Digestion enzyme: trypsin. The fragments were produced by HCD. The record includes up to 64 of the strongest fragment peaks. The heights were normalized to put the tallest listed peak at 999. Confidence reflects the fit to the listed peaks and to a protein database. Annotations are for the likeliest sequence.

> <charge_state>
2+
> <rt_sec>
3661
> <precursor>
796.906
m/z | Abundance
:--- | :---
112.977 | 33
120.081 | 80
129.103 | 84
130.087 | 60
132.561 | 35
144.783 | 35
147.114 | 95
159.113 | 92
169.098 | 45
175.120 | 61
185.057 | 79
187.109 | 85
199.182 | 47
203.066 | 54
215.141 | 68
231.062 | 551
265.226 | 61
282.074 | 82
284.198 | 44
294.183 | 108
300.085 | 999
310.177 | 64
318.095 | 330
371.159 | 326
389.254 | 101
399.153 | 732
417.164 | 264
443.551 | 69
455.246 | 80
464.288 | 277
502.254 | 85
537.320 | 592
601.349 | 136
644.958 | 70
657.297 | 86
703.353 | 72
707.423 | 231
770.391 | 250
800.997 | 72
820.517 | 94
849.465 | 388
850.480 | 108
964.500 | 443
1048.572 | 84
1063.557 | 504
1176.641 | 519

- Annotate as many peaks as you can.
  - 300.085: b3-H2O
- 399.153: b4-H2O
- 231.062: b2
- 1176.641: y10
- 1063.557: y9
- 964.500: y8
- 849.465: y7
- 318.095: b3
- 464.288: y4
- 417.164: b4
- 601.349: y5
- 294.183: y2
- 389.254: y3-H2O
- 147.114: y1
- 159.113: int. SV-CO
- 187.109: int. SV
- 129.103: y1-H2O
- 120.081: F immonium
- 130.087: y1-NH3
- 203.066: a2
- 169.098: int. SV-H2O

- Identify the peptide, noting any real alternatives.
  N(deam)DSVIVDTFHGLFK - 99%

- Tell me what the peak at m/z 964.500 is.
  mz=964.500; ion=y8; description=the last 8 residues (DTFHGLFK), charge 1+

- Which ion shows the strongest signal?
  Peak m/z 300.085 -> b3-H2O: the first 3 residues (NDS), charge 1+ after loss of water.